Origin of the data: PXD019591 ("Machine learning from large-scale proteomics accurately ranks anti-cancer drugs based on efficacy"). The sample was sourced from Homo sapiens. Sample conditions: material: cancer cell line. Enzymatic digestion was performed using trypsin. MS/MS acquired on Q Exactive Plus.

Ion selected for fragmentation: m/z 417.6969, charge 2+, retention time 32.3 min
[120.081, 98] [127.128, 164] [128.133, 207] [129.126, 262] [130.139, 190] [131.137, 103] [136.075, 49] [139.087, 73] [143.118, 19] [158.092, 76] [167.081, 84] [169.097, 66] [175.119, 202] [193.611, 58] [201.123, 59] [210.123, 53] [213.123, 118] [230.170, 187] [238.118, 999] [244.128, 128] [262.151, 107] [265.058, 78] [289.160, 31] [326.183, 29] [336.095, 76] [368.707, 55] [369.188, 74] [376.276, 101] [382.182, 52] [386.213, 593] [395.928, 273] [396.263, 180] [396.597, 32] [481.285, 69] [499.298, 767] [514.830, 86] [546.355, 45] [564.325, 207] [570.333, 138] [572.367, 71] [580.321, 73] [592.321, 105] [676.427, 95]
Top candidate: S(ph)PALPGGR (99%)
Theoretical neutral mass: 833.3797 Da; Precursor error: -0.5 ppm; Bond coverage: 5 of 7; Precursor neutral mass: 833.379 Da
Fragment annotation: y1 (175.119), y3 (289.160), y4 (386.213), y4^2 (193.611), y5 (499.298), y6 (570.333), b2 (265.058), b3 (336.095), y1-NH3 (158.092), y4-NH3 (369.188), b2-H3PO4 (167.081), b3-H3PO4 (238.118), p-H3PO4^2 (368.707), int(PA) (169.097)